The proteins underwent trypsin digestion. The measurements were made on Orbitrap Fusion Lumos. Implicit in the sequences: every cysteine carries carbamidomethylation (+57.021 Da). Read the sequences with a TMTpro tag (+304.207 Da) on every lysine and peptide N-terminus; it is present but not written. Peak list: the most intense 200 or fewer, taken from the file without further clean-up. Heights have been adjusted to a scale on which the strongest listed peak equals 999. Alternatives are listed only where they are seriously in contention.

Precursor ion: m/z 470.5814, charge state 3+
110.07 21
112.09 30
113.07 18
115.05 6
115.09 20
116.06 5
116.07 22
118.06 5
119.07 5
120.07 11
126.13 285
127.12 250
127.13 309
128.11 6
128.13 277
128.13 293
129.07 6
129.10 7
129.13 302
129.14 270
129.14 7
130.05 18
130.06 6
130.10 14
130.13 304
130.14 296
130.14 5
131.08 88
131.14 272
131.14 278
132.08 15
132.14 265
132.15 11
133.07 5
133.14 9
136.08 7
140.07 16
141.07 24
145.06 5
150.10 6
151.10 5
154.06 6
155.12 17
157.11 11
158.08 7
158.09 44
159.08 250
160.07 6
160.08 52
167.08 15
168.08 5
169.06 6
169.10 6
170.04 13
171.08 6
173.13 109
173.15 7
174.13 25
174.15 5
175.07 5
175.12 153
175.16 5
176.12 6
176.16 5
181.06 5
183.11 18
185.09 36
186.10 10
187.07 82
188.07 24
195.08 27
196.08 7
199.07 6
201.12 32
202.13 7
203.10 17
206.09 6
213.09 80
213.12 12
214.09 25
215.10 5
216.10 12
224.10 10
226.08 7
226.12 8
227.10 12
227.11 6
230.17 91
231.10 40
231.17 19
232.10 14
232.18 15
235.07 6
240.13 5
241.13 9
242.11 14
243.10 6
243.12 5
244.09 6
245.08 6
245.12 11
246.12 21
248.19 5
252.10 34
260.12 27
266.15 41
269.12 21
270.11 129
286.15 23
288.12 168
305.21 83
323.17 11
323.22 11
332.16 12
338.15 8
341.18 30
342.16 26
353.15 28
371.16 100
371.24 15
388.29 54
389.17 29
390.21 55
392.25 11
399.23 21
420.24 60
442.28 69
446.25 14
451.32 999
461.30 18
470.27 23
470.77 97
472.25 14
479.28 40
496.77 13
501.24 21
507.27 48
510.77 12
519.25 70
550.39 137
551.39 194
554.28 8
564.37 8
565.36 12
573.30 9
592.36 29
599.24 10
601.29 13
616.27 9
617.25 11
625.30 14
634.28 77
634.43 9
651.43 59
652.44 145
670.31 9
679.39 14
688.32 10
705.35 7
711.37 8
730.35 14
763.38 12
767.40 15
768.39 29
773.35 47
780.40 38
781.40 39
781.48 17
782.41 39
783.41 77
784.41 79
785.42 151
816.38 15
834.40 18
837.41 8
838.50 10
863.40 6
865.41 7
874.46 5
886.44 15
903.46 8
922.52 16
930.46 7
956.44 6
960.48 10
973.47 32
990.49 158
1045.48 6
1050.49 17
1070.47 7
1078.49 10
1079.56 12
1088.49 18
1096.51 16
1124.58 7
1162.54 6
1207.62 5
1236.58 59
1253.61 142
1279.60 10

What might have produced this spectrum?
{"DSLRDESQR": "confident, 99%"}

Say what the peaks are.
127.13 = tag reporter, 130.13 = tag reporter, 129.13 = tag reporter, 130.14 = tag reporter, 128.13 = tag reporter, 126.13 = tag reporter, 131.14 = tag reporter, 128.13 = tag reporter, 131.14 = tag reporter, 129.14 = tag reporter, 132.14 = tag reporter, 127.12 = tag reporter, 990.49 = y8, 175.12 = y1, 305.21 = cleaved tag, 634.28 = y5, 519.25 = y4, 420.24 = b1, 390.21 = y3, 507.27 = b2, 773.35 = y6-NH3, 158.09 = y1-NH3, 479.28 = a2, 973.47 = y8-NH3, 112.09 = Imm-R-NH3, 592.36 = a3, 286.15 = y2-NH3, 501.24 = y4-H2O, 886.44 = y7-NH3, 446.25 = b5++, 510.77 = b6++, 617.25 = y5-NH3, 157.11 = y1-H2O, 132.15 = tag reporter, 392.25 = a1, 133.14 = tag reporter, 616.27 = y5-H2O, 554.28 = b7++, 903.46 = y7, 129.14 = tag reporter, 176.12 = y1 M+1, 130.14 = tag reporter, 874.46 = b5-NH3

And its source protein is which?
Coiled-coil domain-containing protein 43 (Ccdc43, Q9CR29), residues 180 to 188.

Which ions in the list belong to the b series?
b1, b2, b5, b6 and b7.

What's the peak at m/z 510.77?
For m/z 510.77, the assignment is b6++: the first 6 residues (DSLRDE), charge 2+.

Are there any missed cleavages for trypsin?
1, located after R4.